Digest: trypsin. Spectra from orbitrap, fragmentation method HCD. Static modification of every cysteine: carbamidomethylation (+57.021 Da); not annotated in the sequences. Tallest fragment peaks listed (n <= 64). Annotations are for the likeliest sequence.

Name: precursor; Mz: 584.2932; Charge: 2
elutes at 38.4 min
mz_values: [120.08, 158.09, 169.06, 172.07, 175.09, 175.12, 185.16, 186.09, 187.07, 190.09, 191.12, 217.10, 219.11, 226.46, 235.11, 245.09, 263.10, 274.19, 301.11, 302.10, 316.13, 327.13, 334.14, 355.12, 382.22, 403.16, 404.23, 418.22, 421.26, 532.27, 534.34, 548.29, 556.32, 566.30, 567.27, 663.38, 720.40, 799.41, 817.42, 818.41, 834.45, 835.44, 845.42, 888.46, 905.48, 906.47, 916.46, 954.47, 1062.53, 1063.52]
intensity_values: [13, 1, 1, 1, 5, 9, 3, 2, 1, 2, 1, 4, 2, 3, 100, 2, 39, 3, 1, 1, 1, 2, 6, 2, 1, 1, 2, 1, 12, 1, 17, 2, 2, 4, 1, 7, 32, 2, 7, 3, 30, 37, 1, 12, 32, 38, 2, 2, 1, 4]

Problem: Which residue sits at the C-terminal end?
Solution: R (arginine).

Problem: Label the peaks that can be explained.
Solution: a2 235.11, b2 263.10, y6 720.40, y8 905.48, y7 834.45, y4 534.34, Imm-F 120.08, y8-NH3 888.46, y3 421.26, y1 175.12, y7-NH3 817.42, y5 663.38, b3 334.14, y2 274.19, AN internal 186.09, y3-NH3 404.23, FA internal 219.11, b2-H2O 245.09, b3-H2O 316.13, FA-CO internal 191.12, GE internal 187.07, GE-H2O internal 169.06, y1-NH3 158.09, NGE internal 301.11

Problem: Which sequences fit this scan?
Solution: DFANGEIFVR (prob. 99%)

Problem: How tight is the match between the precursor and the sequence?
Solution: That is an error of -0.2 ppm, since the calculated m/z is 584.2933.

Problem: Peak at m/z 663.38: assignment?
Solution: The peak at m/z 663.38 comes from y5, that is, the last 5 residues (EIFVR), charge 1+.

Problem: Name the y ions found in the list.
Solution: y1, y2, y3, y4, y5, y6, y7 and y8.

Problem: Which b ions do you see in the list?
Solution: b2 and b3.